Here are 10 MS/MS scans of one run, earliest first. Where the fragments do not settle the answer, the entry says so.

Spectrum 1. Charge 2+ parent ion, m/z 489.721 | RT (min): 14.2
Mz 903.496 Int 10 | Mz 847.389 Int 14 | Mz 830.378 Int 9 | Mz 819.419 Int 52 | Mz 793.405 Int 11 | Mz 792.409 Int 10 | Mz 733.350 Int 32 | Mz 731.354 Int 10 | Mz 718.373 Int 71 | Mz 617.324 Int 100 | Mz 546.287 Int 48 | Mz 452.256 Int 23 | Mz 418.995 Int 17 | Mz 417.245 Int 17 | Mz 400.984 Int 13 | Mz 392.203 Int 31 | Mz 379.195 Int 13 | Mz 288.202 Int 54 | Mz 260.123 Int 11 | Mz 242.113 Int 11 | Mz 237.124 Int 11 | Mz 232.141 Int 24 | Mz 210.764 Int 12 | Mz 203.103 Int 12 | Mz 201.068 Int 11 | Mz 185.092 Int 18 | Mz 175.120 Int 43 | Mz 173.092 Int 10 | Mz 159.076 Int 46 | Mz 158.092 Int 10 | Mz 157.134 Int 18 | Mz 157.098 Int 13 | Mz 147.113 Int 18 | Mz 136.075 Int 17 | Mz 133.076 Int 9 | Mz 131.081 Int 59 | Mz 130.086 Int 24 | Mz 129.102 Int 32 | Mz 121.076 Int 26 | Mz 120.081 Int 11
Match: MNGESLDGR
ID confidence: likely, 75%
Neutral mass: 977.427 Da
Interpreted peaks: 158.092 -> y1-NH3, 175.120 -> y1, 232.141 -> y2, 733.350 -> y7, 830.378 -> y8-NH3, 847.389 -> y8

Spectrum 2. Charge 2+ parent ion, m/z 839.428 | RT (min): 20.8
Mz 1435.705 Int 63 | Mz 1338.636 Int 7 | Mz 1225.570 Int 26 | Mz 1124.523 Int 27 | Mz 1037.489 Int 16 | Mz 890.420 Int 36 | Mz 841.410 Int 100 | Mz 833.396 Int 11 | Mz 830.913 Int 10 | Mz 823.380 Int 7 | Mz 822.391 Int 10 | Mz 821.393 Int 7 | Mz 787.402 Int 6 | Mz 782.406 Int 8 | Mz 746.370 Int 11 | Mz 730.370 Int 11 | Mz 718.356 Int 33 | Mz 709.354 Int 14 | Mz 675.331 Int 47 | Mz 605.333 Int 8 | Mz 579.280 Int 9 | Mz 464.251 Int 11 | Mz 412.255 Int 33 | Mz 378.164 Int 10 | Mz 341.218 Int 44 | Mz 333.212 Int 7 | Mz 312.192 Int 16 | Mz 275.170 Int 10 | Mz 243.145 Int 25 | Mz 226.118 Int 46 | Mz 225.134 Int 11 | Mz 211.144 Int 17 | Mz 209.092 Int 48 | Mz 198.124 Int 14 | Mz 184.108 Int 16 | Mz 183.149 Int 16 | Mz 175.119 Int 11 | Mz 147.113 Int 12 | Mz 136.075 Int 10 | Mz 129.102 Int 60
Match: NKPLTSFGSAPSSEGAK
ID confidence: near certain, 99%
Modifications: none; Matched intensity: 58%; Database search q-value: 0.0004; Protein match: Protein PRRC2C (PRRC2C, Q9Y520); Neutral mass: 1676.841 Da
Interpreted peaks: 129.102 -> y1-H2O, 147.113 -> y1, 183.149 -> int. PL-CO, 211.144 -> int. PL, 225.134 -> b2-H2O, 226.118 -> b2-NH3, 243.145 -> b2, 275.170 -> y3, 312.192 -> int. PLT, 675.331 -> y7, 709.354 -> y15-H2O^2, 718.356 -> y15^2, 746.370 -> y8, 782.406 -> y16^2, 830.913 -> parent-NH3^2, 833.396 -> y9, 890.420 -> y10, 1037.489 -> y11, 1124.523 -> y12, 1225.570 -> y13, 1435.705 -> y15

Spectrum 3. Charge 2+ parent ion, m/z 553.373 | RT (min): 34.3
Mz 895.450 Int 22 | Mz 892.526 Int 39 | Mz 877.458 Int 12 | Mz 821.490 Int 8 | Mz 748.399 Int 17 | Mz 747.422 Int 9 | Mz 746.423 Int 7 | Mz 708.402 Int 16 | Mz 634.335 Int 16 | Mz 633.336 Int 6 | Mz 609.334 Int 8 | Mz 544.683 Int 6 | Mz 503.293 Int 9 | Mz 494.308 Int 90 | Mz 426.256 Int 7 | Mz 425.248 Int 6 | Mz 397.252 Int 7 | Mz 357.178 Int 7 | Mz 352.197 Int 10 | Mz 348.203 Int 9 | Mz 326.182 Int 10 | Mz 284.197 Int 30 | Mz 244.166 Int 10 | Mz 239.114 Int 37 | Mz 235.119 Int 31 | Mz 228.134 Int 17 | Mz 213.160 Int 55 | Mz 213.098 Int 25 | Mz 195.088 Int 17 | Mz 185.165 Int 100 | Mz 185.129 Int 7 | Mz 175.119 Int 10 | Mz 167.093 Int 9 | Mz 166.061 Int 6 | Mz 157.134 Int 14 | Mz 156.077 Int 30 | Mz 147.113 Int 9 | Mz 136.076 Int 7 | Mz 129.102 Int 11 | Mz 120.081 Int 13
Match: SPIIKPLIPK
ID confidence: long shot, 30%
Neutral mass: 1104.731 Da
Interpreted peaks: 129.102 -> y1-H2O, 147.113 -> y1, 244.166 -> y2, 284.197 -> y5^2

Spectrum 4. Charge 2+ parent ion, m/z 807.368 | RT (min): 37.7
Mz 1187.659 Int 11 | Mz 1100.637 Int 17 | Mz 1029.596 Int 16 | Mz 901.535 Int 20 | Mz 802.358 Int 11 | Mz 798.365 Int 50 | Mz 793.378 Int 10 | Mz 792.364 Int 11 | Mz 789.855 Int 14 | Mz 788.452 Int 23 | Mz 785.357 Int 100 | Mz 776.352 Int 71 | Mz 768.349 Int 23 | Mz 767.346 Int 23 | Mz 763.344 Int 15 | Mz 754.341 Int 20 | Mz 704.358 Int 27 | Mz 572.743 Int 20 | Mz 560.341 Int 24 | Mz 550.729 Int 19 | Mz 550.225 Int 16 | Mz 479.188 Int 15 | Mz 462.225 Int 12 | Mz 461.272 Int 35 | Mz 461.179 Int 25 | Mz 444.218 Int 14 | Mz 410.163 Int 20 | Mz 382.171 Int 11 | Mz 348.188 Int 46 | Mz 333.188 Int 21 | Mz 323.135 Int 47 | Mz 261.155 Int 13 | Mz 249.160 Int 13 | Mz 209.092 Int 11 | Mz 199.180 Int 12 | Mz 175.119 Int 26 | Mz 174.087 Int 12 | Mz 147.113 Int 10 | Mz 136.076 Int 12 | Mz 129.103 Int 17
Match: ILGADTSVDLEETGR with a calcium ion in place of two protons (+37.947 Da); the site is not settled
ID confidence: toss-up, 40%
Neutral mass: 1612.721 Da
Interpreted peaks: 175.119 -> y1, 199.180 -> a2, 333.188 -> y3, 444.218 -> y4-H2O, 462.225 -> y4, 704.358 -> y6, 798.365 -> parent-H2O^2, 802.358 -> y7-NH3

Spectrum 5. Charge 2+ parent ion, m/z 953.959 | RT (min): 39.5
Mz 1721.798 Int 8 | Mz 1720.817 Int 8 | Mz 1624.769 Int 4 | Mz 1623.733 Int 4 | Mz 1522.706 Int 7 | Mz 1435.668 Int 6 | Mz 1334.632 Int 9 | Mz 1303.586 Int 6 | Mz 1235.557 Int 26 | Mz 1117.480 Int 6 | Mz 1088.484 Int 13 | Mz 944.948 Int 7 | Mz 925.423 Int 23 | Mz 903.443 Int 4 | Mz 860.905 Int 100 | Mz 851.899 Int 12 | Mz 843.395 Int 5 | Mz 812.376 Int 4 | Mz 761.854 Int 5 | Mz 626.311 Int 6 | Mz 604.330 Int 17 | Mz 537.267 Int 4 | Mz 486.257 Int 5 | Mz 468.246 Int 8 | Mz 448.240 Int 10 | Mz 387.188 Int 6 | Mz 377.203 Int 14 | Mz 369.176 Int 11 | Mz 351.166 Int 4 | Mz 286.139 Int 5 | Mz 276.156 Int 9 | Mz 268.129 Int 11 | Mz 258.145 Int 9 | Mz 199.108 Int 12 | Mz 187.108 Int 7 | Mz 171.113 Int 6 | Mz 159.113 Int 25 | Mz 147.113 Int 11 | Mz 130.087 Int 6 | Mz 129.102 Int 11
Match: SVPTSTVFYPSDGVATEK + a sodium ion in place of a proton (+21.982 Da) (site open)
ID confidence: very likely, 90%
Protein match: Transketolase (TKT, P29401); Neutral mass: 1905.903 Da
Interpreted peaks: 129.102 -> y1-H2O, 130.087 -> y1-NH3, 147.113 -> y1, 159.113 -> a2, 171.113 -> int. VA, 187.108 -> b2, 199.108 -> int. PT, 258.145 -> y2-H2O, 268.129 -> int. PTS-H2O, 276.156 -> y2, 286.139 -> int. PTS, 377.203 -> y3, 387.188 -> int. PTST, 448.240 -> y4, 486.257 -> int. PTSTV, 604.330 -> y6, 761.854 -> y14^2, 812.376 -> y15^2, 851.899 -> y16-H2O^2, 860.905 -> y16^2, 925.423 -> y9, 944.948 -> parent-H2O^2, 1088.484 -> y10, 1235.557 -> y11, 1303.586 -> b12, 1334.632 -> y12, 1435.668 -> y13, 1522.706 -> y14, 1720.817 -> y16

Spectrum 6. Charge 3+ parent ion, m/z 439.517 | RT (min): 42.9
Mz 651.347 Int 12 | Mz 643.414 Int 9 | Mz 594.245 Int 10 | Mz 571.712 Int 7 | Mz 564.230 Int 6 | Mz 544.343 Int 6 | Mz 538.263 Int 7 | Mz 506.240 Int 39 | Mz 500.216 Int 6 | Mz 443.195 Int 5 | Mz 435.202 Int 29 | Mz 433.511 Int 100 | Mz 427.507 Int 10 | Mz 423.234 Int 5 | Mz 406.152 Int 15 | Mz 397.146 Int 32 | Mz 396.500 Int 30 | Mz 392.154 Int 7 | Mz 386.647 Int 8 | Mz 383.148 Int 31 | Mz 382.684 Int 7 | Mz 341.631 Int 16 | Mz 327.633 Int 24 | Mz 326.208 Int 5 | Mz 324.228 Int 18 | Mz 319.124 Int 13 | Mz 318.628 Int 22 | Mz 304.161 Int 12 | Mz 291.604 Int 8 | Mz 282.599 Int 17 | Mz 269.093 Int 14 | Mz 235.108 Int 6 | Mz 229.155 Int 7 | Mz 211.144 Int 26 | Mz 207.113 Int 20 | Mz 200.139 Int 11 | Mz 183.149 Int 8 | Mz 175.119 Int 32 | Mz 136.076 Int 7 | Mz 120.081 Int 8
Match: EGMNIVEAMER with a calcium ion in place of two protons (+37.947 Da); the site is not settled
ID confidence: very likely, 90%
Protein match: Peptidyl-prolyl cis-trans isomerase A (PPIA, P62937); Neutral mass: 1315.529 Da
Interpreted peaks: 175.119 -> y1, 304.161 -> y2, 396.500 -> y10^3, 433.511 -> parent-H2O^3, 435.202 -> y3, 443.195 -> y7^2, 500.216 -> y8^2, 506.240 -> y4, 594.245 -> y10^2

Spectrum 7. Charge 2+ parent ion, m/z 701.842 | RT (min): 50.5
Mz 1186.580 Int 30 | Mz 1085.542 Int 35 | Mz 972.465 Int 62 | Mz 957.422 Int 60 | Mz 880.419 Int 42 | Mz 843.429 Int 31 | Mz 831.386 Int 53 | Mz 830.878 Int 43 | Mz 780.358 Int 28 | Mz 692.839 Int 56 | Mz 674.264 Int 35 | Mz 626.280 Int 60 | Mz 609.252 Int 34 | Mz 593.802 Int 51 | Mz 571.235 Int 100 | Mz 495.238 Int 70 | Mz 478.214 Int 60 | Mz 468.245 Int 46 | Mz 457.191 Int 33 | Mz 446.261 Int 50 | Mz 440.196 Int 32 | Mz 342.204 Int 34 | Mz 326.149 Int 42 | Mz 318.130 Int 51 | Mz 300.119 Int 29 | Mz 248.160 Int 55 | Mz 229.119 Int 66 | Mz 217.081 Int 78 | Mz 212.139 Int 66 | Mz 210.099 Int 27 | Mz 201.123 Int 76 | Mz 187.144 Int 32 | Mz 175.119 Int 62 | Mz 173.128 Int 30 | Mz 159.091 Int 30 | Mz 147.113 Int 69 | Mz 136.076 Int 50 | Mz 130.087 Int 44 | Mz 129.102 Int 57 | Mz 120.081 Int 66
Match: TDTLEDLFPTTK with a sodium ion in place of a proton (+21.982 Da); the site is not settled
ID confidence: very likely, 90%
Protein match: X-ray repair cross-complementing protein 5 (XRCC5, P13010); Neutral mass: 1401.669 Da
Interpreted peaks: 120.081 -> imm. F, 129.102 -> y1-H2O, 130.087 -> y1-NH3, 147.113 -> y1, 217.081 -> b2, 248.160 -> y2, 300.119 -> b3-H2O, 318.130 -> b3, 446.261 -> y4, 593.802 -> y10^2, 692.839 -> parent-H2O^2, 843.429 -> y7, 957.422 -> b8, 972.465 -> y8, 1085.542 -> y9

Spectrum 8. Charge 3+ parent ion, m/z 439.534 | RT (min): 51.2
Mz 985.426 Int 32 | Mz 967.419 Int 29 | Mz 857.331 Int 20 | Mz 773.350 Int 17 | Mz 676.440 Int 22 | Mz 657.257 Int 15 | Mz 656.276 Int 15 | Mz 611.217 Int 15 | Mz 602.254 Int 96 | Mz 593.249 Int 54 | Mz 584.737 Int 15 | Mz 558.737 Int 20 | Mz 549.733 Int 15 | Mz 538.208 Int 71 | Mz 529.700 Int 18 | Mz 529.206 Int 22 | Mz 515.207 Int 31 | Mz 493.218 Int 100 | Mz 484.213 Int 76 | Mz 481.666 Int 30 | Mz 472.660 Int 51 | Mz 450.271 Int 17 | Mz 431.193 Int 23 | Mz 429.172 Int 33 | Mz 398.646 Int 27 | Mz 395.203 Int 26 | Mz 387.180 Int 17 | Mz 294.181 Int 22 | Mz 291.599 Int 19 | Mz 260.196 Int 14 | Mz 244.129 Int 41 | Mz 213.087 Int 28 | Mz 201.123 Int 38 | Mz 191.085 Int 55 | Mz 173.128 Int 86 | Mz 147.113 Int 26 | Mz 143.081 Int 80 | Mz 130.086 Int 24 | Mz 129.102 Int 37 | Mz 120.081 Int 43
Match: ISMPDVDFNLK and a calcium ion in place of two protons (+37.947 Da), position not fixed by the fragments
ID confidence: very likely, 90%
Protein match: Neuroblast differentiation-associated protein AHNAK (AHNAK, Q09666); Neutral mass: 1315.580 Da
Interpreted peaks: 120.081 -> imm. F, 129.102 -> y1-H2O, 130.086 -> y1-NH3, 147.113 -> y1, 173.128 -> a2, 201.123 -> b2, 213.087 -> int. PD, 260.196 -> y2, 387.180 -> y6^2, 484.213 -> y8-H2O^2, 493.218 -> y8^2, 549.733 -> y9-H2O^2, 558.737 -> y9^2, 593.249 -> y10-H2O^2, 602.254 -> y10^2, 656.276 -> y5-H2O, 657.257 -> y5-NH3, 773.350 -> y6, 967.419 -> y8-H2O, 985.426 -> y8

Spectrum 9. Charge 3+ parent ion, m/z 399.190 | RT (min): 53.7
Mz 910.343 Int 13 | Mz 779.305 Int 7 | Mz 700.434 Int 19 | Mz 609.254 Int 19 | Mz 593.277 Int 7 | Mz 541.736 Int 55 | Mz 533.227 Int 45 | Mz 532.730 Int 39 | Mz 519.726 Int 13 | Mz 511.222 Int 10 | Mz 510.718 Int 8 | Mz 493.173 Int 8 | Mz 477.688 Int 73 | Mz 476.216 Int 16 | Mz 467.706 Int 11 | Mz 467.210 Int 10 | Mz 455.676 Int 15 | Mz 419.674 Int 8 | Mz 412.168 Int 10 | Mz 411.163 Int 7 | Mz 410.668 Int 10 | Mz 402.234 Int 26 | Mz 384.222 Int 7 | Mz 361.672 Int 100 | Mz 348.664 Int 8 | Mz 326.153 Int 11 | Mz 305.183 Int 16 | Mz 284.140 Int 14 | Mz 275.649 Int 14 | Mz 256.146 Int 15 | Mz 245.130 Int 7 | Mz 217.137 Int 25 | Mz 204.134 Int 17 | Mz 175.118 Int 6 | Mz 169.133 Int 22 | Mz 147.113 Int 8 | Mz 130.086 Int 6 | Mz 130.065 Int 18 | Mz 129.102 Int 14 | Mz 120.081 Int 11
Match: IMLPWDPTGK with a calcium ion in place of two protons (+37.947 Da) (unlocalised)
ID confidence: very likely, 90%
Protein match: Small ribosomal subunit protein uS3 (RPS3, P23396); Neutral mass: 1194.548 Da
Interpreted peaks: 129.102 -> y1-H2O, 130.086 -> y1-NH3, 147.113 -> y1, 204.134 -> y2, 217.137 -> a2, 245.130 -> b2, 256.146 -> int. PW-CO, 284.140 -> int. PW, 305.183 -> y3, 384.222 -> y4-H2O, 402.234 -> y4, 410.668 -> y7-H2O^2, 411.163 -> y7-NH3^2, 419.674 -> y7^2, 467.210 -> y8-H2O^2, 467.706 -> y8-NH3^2, 476.216 -> y8^2, 532.730 -> y9-H2O^2, 533.227 -> y9-NH3^2, 541.736 -> y9^2

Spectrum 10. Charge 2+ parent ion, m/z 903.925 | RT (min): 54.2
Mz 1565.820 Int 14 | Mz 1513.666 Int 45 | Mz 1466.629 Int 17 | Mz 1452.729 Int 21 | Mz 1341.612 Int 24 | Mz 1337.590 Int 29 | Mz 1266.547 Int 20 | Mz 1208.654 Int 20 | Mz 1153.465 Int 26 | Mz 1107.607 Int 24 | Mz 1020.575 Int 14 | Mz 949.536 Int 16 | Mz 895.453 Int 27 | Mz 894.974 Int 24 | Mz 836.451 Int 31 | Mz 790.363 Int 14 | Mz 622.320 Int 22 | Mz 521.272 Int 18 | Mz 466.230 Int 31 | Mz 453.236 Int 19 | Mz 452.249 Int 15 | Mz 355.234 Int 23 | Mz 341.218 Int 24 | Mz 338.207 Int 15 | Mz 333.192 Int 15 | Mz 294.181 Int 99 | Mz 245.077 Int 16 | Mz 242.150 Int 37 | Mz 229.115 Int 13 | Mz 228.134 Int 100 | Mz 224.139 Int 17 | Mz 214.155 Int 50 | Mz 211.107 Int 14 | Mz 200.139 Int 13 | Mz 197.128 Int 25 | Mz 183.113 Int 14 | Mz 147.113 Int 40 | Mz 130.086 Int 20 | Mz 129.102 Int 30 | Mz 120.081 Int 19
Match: LNLEAINYMAADGDFK + a sodium ion in place of a proton (+21.982 Da) (site open)
ID confidence: very likely, 90%
Protein match: Galectin-1 (LGALS1, P09382); Neutral mass: 1805.835 Da
Interpreted peaks: 120.081 -> imm. F, 129.102 -> y1-H2O, 130.086 -> y1-NH3, 147.113 -> y1, 200.139 -> a2, 211.107 -> b2-NH3, 228.134 -> b2, 294.181 -> y2, 341.218 -> b3, 452.249 -> b4-H2O, 453.236 -> b4-NH3, 466.230 -> y4, 790.363 -> y14^2, 1153.465 -> y10, 1266.547 -> y11, 1337.590 -> y12, 1341.612 -> b12, 1466.629 -> y13, 1513.666 -> b14

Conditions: The biological material was derived from Homo sapiens. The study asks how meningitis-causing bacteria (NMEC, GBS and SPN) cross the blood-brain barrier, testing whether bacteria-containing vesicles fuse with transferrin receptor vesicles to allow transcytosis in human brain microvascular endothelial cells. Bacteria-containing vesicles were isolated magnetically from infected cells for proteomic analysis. Bacteria cross-linked to magnetic beads infected HBMECs (4 h); cells lysed by needle, bacteria-containing vesicles isolated magnetically, boiled in SDS buffer, SDS-PAGE; LC-MS/MS on Q Exactive HF, Proteome Discoverer. The sample: strain: HBMEC (human brain microvascular endothelial cells). Proteins were cut into peptides with trypsin. Fragmentation was carried out by HCD, with Q Exactive HF as the instrument.